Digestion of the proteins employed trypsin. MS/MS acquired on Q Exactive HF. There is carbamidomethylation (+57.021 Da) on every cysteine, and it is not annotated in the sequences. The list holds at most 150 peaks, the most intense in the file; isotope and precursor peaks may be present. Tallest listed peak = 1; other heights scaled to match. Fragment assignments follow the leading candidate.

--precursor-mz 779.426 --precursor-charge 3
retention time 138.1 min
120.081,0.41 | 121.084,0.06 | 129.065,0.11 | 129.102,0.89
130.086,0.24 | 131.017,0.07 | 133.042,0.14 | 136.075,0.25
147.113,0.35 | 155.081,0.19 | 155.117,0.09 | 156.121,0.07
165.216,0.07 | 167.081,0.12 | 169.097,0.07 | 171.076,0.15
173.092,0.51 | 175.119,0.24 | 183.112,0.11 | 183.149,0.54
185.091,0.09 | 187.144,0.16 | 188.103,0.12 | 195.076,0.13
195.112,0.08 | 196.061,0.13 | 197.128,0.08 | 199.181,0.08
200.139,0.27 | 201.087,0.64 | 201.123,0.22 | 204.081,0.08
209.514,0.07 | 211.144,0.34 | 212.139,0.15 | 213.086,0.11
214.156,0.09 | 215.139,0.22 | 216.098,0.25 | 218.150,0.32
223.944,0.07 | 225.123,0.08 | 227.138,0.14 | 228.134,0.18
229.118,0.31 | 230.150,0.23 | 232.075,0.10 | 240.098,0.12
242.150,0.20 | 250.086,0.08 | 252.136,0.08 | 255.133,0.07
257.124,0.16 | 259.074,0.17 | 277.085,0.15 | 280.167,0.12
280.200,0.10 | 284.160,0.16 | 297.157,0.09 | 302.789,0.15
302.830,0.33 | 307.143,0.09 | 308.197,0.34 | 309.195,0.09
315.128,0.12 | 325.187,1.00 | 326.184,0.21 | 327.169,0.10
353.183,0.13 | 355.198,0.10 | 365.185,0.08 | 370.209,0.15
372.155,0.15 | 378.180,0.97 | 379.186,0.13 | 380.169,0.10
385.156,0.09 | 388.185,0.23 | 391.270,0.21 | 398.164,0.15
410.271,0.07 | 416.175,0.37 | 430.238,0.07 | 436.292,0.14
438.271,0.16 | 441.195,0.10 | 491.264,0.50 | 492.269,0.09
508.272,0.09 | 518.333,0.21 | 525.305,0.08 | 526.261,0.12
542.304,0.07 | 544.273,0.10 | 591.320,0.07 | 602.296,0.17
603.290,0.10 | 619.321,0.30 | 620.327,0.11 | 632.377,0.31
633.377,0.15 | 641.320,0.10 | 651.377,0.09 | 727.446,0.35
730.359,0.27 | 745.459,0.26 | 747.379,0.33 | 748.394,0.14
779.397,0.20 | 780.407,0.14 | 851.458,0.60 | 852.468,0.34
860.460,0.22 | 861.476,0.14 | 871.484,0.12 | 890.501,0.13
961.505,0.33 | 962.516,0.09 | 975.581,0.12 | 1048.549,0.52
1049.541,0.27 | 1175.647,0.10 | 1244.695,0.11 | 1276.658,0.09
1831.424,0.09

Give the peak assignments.
| m/z | ion |
|---|---|
| 147.113 | y(1) +K |
| 218.150 | y(2) +A |
| 378.180 | y(3) +C |
| 491.264 | y(4) +I |
| 619.321 | y(5) +Q |
| 747.379 | y(6) +Q |
| 860.460 | y(7) +L |
| 961.505 | y(8) +T |
| 1048.549 | y(9) +S |
| 201.087 | b(2) +AE |
| 315.128 | b(3) +N |
| 416.175 | b(4) +T |
| 544.273 | b(5) +K |
| 641.320 | b(6) +P |
| 851.458 | b(8) +PL |
| 1175.647 | b(11) +PLN |
| 129.102 | y(1)-18 |
| 130.086 | y(1)-17 |
| 200.139 | y(2)-18 |
| 201.123 | y(2)-17 |
| 602.296 | y(5)-17 |
| 730.359 | y(6)-17 |
| 398.164 | b(4)-18 |
| 526.261 | b(5)-18 |
| 173.092 | a(2) |
| 388.185 | a(4) |
| 308.197 | int PPL |
| 325.187 | int PLN |
| 370.209 | int LQQ |
| 436.292 | int KPPL |
| 438.271 | int LPLN |
| 518.333 | int PPLPL |
| 525.305 | int PLNLS |
| 632.377 | int PPLPLN |
| 133.042 | immonium C(cam) |
| 379.186 | y(3) 13C |
| 492.269 | y(4) 13C |
| 620.327 | y(5) 13C |
| 633.377 | int PPLPLN 13C |
| 852.468 | b(8) 13C |
| 962.516 | y(8) 13C |

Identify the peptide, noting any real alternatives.
AENTKPPLPLNLSTLQQICAK
Probability correct: 99%